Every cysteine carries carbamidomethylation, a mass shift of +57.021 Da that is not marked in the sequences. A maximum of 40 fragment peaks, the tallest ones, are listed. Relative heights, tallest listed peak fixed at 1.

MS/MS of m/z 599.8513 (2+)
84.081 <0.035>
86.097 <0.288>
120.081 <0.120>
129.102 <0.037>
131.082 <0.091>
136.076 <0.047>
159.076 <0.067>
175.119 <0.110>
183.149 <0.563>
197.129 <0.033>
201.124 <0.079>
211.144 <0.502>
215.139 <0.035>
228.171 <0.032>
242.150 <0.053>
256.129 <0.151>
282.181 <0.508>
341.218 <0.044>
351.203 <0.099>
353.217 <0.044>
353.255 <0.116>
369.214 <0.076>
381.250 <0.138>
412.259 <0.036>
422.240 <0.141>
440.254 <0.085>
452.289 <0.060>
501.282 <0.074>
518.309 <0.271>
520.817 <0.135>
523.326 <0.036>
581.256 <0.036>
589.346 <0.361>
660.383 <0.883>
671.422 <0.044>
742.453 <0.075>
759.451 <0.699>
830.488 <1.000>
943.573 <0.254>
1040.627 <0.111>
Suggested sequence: SAPLAVAAPFVR (high)
Modifications: none; Molecular formula: C56H91N15O14; Theoretical neutral mass: 1197.6870 Da; Error: +0.9 ppm; Cleavages seen: 8 of 11; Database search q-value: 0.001; Measured neutral mass: 1197.688 Da; Residues whose order the peaks leave open: S1-A2, P9-V11
Assigned peaks: 86.10 (immonium L/I), 120.08 (immonium F), 131.08 (a2), 159.08 (b2), 175.12 (y1), 183.15 (int(PL-28)), 211.14 (int(PL)), 242.15 (int(AVA)), 256.13 (b3), 282.18 (int(APL)), 341.22 (a4), 351.20 (b4-18), 353.22 (int(APLA)), 369.21 (b4), 381.25 (int(PLAV)), 422.24 (b5-18), 440.25 (b5), 452.29 (int(PLAVA)), 501.28 (y4-17), 518.31 (y4), 520.82 (y10^2), 523.33 (int(PLAVAA)), 589.35 (y5), 660.38 (y6), 759.45 (y7), 830.49 (y8), 943.57 (y9), 1040.63 (y10)

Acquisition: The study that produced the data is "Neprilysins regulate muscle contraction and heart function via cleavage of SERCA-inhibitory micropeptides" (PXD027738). The specimen is from Drosophila melanogaster. Sample details: material: third instar larvae; genotype: mef2-Gal4 > UAS-Nep4A::roGFP (muscle overexpression of GFP-tagged Nep4); treatment: bait: Nep4A::roGFP; extract: anti-GFP pull-down, on-bead tryptic digest. Enzyme: trypsin. Instrument: Q Exactive.